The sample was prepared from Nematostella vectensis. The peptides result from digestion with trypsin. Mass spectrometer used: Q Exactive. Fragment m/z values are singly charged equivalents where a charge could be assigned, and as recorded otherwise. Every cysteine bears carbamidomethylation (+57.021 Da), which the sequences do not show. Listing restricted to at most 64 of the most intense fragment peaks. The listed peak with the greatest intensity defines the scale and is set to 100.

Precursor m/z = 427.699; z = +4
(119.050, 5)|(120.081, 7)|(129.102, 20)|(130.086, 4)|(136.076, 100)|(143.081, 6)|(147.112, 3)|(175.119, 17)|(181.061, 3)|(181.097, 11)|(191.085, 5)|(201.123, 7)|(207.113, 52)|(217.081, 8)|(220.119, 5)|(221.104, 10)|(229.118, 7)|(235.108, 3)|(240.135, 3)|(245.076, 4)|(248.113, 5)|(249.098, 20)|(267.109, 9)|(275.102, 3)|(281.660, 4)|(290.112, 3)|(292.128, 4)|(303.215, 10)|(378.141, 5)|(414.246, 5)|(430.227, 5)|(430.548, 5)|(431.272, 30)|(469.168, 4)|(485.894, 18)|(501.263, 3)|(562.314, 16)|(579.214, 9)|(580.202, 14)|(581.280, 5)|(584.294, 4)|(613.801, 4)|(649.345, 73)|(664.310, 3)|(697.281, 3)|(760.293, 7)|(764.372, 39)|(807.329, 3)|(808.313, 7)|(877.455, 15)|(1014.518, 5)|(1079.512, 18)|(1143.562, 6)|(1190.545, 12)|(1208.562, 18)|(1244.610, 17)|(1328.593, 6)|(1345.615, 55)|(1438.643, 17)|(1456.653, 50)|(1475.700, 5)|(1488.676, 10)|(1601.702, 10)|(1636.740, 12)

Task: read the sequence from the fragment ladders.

The precursor has m/z 427.699 and charge 4+, which gives a neutral mass of 1706.767 Da.

The y series is read from the C-terminus and starts from water plus a proton (19.018):
y1 175.119: +156.101 = R
y2 303.215: +128.096 = K
y3 431.272: +128.057 = Q
y4 562.314: +131.042 = M
y5 649.345: +87.031 = S
y6 764.372: +115.027 = D
y7 877.455: +113.083 = L/I
y9 1079.512: +202.057 = perhaps D + S (order unknown)
y10 1208.562: +129.050 = E
y11 1345.615: +137.053 = H
y13 1636.740: +291.125 = perhaps Q + Y (order unknown)
Delta mass, final y ion to intact peptide (MH+): 71.03 = A

Reading, N- to C-terminus: A[gap 291.125]HE[gap 202.057]LDSMQKR (unresolved stretches are given as masses). Each L may be isoleucine.

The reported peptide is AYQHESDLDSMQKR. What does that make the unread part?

291.125 = YQ (calculated 291.122)
202.057 = SD (calculated 202.059)
The whole peptide comes to 1706.768 Da, against 1706.767 measured.

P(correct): 0.99
Labelled peaks: 136.076 imm. Y; 175.119 y1; 201.123 int(DL-28); 207.113 a2; 217.081 int(ES); 229.118 int(DL); 235.108 b2; 249.098 int(HE-18); 267.109 int(HE); 281.660 y4^2+; 292.128 int(YQ); 303.215 y2; 414.246 y3-17; 430.227 y7-18^2+; 431.272 y3; 469.168 int(HESD); 562.314 y4; 649.345 y5; 664.310 y11-18^2+; 764.372 y6; 877.455 y7; 1079.512 y9; 1190.545 y10-18; 1208.562 y10; 1328.593 y11-17; 1345.615 y11; 1456.653 y12-17; 1636.740 y13